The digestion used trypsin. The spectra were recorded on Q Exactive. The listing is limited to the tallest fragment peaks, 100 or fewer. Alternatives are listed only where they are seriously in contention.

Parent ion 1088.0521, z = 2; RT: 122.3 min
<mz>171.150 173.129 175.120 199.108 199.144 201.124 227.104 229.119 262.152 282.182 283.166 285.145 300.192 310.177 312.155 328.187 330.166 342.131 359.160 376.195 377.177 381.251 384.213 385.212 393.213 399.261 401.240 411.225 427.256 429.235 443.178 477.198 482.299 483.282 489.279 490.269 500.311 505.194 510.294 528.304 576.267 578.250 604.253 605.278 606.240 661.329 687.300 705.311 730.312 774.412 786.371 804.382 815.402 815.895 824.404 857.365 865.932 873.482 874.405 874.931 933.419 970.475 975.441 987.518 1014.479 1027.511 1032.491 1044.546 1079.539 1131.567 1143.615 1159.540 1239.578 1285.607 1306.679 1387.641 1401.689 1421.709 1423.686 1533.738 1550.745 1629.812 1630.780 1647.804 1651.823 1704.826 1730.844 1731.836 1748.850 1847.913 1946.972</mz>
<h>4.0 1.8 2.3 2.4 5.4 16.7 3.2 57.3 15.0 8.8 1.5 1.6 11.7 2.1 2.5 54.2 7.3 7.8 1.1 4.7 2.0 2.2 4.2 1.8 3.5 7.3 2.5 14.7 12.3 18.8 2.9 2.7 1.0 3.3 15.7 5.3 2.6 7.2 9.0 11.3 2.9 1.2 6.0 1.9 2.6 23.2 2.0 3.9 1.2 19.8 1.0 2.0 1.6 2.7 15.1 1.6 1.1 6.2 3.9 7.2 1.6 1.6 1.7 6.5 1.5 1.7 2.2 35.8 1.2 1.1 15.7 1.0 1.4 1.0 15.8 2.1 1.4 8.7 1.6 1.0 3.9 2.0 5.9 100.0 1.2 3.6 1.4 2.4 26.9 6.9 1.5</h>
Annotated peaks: 175.120 is y1+; 262.152 is y2+; 376.195 is y3+; 489.279 is y4+; 661.329 is y6+; 774.412 is y7+; 873.482 is y8+; 987.518 is y9+; 1044.546 is y10+; 1143.615 is y11+; 1306.679 is y12+; 1421.709 is y13+; 1550.745 is y14+; 1647.804 is y15+; 824.404 is y15++; 1748.850 is y16+; 874.931 is y16++; 1847.913 is y17+; 1946.972 is y18+; 229.119 is b2+; 328.187 is b3+; 427.256 is b4+; 528.304 is b5+; 1032.491 is b9+; 1131.567 is b10+; 1401.689 is b13+; 1027.511 is y10-NH3+; 1630.780 is y15-NH3+; 815.402 is y15-H2O++; 815.895 is y15-NH3++; 1730.844 is y16-H2O+; 1731.836 is y16-NH3+; 310.177 is b3-H2O+; 510.294 is b5-H2O+; 1014.479 is b9-H2O+; 1285.607 is b12-NH3+; 201.124 is a2+; 300.192 is a3+; 399.261 is a4+; 500.311 is a5+; 1079.539 is prec-NH3++; 171.150 is int VV-CO; 199.108 is int TP; 199.144 is int VV; 227.104 is int PE; 342.131 is int PED; 385.212 is int VIGD; 429.235 is int EVVT; 443.178 is int TPED; 505.194 is int PEDY
Candidate: VEVVTPEDYVGNVIGDLNSR
Estimated confidence: 99%
Next best: none close
Modifications: none
Calculated monoisotopic mass: 2174.0855 Da
Share of listed intensity explained: 84%
Bond coverage: 17 of 19
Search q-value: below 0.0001
Order taken from the database: V1-E2, G15-D16